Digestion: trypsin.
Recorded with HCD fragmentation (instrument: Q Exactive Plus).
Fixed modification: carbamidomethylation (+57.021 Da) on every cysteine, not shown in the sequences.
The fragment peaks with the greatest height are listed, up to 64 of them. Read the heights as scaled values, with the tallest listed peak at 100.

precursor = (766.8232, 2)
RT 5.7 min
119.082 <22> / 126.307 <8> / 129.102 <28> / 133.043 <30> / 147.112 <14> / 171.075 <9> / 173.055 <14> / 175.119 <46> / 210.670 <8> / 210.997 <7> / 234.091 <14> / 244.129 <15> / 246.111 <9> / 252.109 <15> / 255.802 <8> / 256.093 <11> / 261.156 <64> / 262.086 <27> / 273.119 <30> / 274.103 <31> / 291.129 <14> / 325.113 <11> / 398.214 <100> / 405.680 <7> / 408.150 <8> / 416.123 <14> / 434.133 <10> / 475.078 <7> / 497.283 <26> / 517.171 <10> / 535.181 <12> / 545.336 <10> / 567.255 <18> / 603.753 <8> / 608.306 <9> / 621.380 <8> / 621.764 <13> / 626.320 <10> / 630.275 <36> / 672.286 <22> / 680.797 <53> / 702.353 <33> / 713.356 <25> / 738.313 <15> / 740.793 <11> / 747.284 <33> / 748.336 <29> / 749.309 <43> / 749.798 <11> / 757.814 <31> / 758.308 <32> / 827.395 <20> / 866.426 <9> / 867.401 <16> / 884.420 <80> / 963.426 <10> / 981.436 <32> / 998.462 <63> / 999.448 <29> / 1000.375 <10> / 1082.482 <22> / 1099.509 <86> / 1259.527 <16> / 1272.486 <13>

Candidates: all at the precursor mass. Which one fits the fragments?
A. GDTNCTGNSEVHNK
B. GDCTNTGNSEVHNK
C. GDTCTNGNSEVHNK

GDTCTNGNSEVHNK, listed as C.

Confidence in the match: near certain
Peak identities: y1-H2O at 129.102 | Imm-C(cam) at 133.043 | y1 at 147.112 | b2 at 173.055 | internal TC-CO at 234.091 | y2-NH3 at 244.129 | a3 at 246.111 | internal HN at 252.109 | b3-H2O at 256.093 | y2 at 261.156 | internal TC at 262.086 | internal TNG at 273.119 | b3 at 274.103 | y3 at 398.214 | b4-H2O at 416.123 | b4 at 434.133 | y4 at 497.283 | b5-H2O at 517.171 | b5 at 535.181 | y11-NH3²⁺ at 621.764 | y5 at 626.320 | y11²⁺ at 630.275 | y12-NH3²⁺ at 672.286 | y12²⁺ at 680.797 | y6 at 713.356 | y13²⁺ at 738.313 | p-H2O²⁺ at 757.814 | p-NH3²⁺ at 758.308 | y7 at 827.395 | y8-NH3 at 867.401 | y8 at 884.420 | y9-NH3 at 981.436 | y9 at 998.462 | y10-NH3 at 1082.482 | y10 at 1099.509 | b12 at 1272.486